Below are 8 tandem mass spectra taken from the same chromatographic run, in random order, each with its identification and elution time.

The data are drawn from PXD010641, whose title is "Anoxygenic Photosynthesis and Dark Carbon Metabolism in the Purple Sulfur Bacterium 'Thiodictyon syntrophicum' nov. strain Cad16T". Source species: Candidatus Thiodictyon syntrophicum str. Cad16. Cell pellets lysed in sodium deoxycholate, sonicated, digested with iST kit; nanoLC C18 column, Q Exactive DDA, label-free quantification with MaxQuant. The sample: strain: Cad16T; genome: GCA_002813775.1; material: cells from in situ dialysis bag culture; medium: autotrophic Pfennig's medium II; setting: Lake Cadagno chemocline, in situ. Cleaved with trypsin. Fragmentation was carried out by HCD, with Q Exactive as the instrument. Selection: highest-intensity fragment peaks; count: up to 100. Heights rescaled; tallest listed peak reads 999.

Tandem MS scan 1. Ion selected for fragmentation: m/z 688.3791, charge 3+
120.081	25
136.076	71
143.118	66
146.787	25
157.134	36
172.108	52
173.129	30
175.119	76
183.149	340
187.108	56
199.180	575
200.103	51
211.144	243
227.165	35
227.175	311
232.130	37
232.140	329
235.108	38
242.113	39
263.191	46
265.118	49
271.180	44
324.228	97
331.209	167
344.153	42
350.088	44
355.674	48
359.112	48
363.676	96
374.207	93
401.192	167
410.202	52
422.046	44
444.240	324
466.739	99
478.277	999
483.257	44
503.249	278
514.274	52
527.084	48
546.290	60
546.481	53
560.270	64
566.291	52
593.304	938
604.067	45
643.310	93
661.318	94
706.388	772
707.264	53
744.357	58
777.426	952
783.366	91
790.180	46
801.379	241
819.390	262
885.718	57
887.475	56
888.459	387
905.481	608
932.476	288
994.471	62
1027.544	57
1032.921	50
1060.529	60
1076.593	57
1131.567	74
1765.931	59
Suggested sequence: ILPIYEGTTGIQALDFVGR, probability 99%
Peak identities: 120.081 [imm F], 136.076 [imm Y], 172.108 [int QA-CO], 175.119 [y1], 183.149 [int LP-CO], 199.180 [a2], 200.103 [int QA], 211.144 [int LP], 227.175 [b2], 232.140 [y2], 324.228 [b3], 331.209 [y3], 374.207 [int PIY], 444.240 [y8-H2O++], 478.277 [y4], 503.249 [int PIYE], 560.270 [int PIYEG], 593.304 [y5], 661.318 [int PIYEGT], 706.388 [y6], 777.426 [y7], 888.459 [y8-NH3], 905.481 [y8], 1027.544 [b10-H2O]
Eluted at 93.0 min

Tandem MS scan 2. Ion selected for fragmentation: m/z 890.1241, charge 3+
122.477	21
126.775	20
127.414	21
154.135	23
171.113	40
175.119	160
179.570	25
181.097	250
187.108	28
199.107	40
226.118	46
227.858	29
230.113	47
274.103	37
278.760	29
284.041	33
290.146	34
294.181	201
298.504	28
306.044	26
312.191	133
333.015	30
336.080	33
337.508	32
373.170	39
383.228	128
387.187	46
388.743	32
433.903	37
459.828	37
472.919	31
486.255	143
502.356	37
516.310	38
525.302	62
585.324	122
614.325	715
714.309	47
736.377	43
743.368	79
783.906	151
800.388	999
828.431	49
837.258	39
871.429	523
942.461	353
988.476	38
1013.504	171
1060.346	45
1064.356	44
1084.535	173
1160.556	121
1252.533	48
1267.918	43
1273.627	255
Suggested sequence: VSGEIVDMTDLLPTLAAAAGEPGAVDR, probability 99%
Peak identities: 171.113 [int AV], 175.119 [y1], 181.097 [int PT-H2O], 187.108 [b2], 199.107 [int PT], 226.118 [b3-H2O], 274.103 [int SGE], 290.146 [y2], 294.181 [int LPT-H2O], 312.191 [int LPT], 373.170 [b4], 383.228 [int PTLA], 387.187 [int SGEI], 486.255 [b5], 525.302 [int PTLAAA], 585.324 [b6], 614.325 [y6], 743.368 [y7], 800.388 [y8], 871.429 [y9], 942.461 [y10], 1013.504 [y11], 1084.535 [y12], 1160.556 [b11], 1273.627 [b12]
Eluted at 97.5 min

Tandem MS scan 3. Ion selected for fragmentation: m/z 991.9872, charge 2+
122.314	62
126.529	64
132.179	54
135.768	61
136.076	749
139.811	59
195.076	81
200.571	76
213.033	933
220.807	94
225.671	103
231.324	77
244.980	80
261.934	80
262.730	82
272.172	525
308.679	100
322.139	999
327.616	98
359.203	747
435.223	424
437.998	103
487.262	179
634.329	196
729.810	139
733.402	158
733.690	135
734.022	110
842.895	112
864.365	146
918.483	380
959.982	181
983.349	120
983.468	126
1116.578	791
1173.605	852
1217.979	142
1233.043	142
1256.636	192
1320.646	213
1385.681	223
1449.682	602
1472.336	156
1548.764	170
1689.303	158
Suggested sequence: TGYLVEM(+15.99)GPTGQVFQSPR, probability 99%
Peak identities: 136.076 [imm Y], 272.172 [y2], 322.139 [b3], 359.203 [y3], 435.223 [b4], 487.262 [y4], 634.329 [y5], 733.402 [y6], 918.483 [y8], 959.982 [prec-CH4SO++], 983.468 [prec-NH3++], 1116.578 [y10], 1173.605 [y11], 1256.636 [y12-CH4SO], 1320.646 [y12], 1385.681 [y13-CH4SO], 1449.682 [y13], 1548.764 [y14]
Eluted at 62.9 min

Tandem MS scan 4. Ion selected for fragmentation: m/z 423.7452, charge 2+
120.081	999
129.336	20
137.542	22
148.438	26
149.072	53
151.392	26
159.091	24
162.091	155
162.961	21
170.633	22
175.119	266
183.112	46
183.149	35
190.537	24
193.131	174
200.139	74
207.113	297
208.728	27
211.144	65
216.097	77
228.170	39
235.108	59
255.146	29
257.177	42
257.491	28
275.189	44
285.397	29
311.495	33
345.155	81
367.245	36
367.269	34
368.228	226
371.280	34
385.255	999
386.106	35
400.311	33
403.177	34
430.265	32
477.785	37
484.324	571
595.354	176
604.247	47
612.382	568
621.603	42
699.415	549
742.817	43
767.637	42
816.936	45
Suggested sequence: FSQVPIR, probability 99%
Peak identities: 120.081 [imm F], 175.119 [y1], 183.149 [int PI-CO], 207.113 [a2], 211.144 [int PI], 216.097 [int SQ], 235.108 [b2], 345.155 [b3-H2O], 367.245 [y3-H2O], 368.228 [y3-NH3], 385.255 [y3], 484.324 [y4], 595.354 [y5-NH3], 612.382 [y5], 699.415 [y6]
Eluted at 31.5 min

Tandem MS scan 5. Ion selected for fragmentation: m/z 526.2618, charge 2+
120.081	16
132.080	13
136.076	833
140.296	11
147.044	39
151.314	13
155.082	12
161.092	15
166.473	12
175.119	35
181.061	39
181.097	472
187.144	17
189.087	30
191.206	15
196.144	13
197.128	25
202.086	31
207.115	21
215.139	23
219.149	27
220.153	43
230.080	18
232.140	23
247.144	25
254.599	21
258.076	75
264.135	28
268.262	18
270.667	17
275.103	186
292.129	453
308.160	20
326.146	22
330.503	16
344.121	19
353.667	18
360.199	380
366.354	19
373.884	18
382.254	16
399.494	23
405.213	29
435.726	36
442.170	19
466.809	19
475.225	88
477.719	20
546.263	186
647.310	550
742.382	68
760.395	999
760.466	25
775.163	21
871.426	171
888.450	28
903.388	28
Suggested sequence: YQLTADQGR, probability 99%
Peak identities: 136.076 [imm Y], 175.119 [y1], 187.144 [int LT-CO], 197.128 [int LT-H2O], 215.139 [int LT], 232.140 [y2], 264.135 [a2], 275.103 [b2-NH3], 292.129 [b2], 360.199 [y3], 405.213 [b3], 435.726 [y8-H2O++], 475.225 [y4], 546.263 [y5], 647.310 [y6], 742.382 [y7-H2O], 760.395 [y7], 871.426 [y8-NH3], 888.450 [y8]
Eluted at 24.0 min

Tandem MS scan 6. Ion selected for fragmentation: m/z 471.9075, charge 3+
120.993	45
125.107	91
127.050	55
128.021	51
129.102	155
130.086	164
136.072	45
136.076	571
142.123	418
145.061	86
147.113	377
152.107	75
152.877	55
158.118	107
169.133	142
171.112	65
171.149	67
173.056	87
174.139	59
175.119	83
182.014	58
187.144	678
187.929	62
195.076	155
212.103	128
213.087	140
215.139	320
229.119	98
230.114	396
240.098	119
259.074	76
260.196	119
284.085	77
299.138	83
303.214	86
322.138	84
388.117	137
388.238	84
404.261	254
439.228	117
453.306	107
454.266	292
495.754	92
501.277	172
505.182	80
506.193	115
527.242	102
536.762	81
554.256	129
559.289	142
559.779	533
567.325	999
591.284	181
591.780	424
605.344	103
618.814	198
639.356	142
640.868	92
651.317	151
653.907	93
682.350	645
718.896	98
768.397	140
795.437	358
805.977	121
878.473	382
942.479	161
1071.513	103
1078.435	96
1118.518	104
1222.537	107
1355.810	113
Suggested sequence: LTQEM(+15.99)LDYTRK, probability 99%
Peak identities: 129.102 [y1-H2O], 130.086 [y1-NH3], 136.076 [imm Y], 147.113 [y1], 187.144 [a2], 212.103 [int TQ-H2O], 215.139 [b2], 229.119 [int LD], 230.114 [int TQ], 303.214 [y2], 404.261 [y3], 506.193 [int TQEM(+15.99)], 567.325 [y4], 591.284 [y9-H2O++], 591.780 [y9-NH3++], 682.350 [y5], 795.437 [y6], 878.473 [y7-CH4SO], 942.479 [y7], 1071.513 [y8]
Eluted at 23.9 min

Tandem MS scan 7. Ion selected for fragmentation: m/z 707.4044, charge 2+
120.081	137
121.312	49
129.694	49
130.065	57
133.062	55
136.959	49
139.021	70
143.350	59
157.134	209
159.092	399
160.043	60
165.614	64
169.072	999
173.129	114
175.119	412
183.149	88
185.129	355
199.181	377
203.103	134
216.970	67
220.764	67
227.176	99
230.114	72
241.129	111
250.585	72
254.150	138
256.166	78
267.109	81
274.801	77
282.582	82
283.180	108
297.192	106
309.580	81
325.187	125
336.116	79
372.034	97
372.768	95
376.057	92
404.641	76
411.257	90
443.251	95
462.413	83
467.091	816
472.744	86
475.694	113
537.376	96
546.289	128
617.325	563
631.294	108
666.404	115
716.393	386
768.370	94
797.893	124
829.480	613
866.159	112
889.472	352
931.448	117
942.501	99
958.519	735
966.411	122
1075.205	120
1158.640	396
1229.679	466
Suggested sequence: IAASLELVAELER, probability 99%
Peak identities: 157.134 [a2], 175.119 [y1], 185.129 [b2], 230.114 [int AAS], 256.166 [b3], 325.187 [b4-H2O], 443.251 [int SLEL], 546.289 [y4], 617.325 [y5], 716.393 [y6], 829.480 [y7], 958.519 [y8], 1158.640 [y10], 1229.679 [y11]
Eluted at 83.6 min

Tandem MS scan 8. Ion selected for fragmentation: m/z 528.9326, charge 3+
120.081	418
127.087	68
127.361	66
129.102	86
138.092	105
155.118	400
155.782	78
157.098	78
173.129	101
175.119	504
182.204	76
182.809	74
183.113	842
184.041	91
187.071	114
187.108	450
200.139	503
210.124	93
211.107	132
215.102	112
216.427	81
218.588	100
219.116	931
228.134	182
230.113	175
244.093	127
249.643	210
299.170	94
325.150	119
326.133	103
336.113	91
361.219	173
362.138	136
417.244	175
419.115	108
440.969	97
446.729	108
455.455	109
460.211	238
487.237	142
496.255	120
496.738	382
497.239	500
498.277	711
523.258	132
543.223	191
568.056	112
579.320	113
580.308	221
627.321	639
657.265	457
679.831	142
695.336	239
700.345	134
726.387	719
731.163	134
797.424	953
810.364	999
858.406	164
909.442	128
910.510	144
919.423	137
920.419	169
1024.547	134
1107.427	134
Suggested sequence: QVDAM(+15.99)NLAVEHSVR, probability 99%
Peak identities: 175.119 [y1], 200.139 [a2], 210.124 [b2-H2O], 211.107 [b2-NH3], 228.134 [b2], 249.643 [y4++], 299.170 [int NLA], 325.150 [b3-H2O], 326.133 [b3-NH3], 361.219 [y3], 498.277 [y4], 523.258 [prec-NH3+++], 543.223 [b5-H2O], 627.321 [y5], 657.265 [b6-H2O], 726.387 [y6], 797.424 [y7], 910.510 [y8], 1024.547 [y9]
Eluted at 31.6 min